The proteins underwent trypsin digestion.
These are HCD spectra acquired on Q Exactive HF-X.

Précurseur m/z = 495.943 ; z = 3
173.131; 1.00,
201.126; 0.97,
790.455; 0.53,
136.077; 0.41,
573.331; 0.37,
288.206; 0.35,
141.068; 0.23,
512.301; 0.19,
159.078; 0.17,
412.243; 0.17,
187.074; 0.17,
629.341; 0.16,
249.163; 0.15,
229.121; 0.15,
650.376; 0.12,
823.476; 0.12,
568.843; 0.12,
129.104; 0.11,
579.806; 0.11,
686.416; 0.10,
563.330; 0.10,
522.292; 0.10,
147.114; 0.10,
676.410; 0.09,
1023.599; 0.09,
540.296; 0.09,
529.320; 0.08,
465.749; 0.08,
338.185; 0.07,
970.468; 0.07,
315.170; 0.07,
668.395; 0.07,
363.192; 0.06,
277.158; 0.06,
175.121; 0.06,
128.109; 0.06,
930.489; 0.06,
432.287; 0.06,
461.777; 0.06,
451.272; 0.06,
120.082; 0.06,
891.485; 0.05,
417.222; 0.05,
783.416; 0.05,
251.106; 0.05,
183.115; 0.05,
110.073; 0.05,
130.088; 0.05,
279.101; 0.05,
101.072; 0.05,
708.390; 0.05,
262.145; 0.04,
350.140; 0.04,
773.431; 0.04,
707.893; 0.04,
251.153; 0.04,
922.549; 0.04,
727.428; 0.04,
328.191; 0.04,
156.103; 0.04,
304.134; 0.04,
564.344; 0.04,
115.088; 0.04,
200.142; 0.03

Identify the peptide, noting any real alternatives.
ADYITVHIPLTDK
ID confidence: 0.99
Lower-ranked matches: none

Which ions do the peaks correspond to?
136.077 -> Imm-Y; 573.331 -> y5; 512.301 -> y9^2; 159.078 -> a2; 412.243 -> y7^2; 187.074 -> b2; 650.376 -> y11^2; 823.476 -> y7; 568.843 -> y10^2; 129.104 -> y1-18; 686.416 -> y6; 147.114 -> y1; 1023.599 -> y9; 338.185 -> internal TVH; 363.192 -> y3; 461.777 -> y8^2; 451.272 -> internal ITVH; 110.073 -> Imm-H; 130.088 -> y1-17; 708.390 -> y12^2 iso1; 262.145 -> y2; 350.140 -> b3; 707.893 -> y12^2; 922.549 -> y8
Another precursor seems to contribute: TVNLMTALK, 2+, precursor 495.79. Ions: 201.126 -> b2; 315.170 -> b3; 432.287 -> y4; 563.330 -> y5; 676.410 -> y6; 790.455 -> y7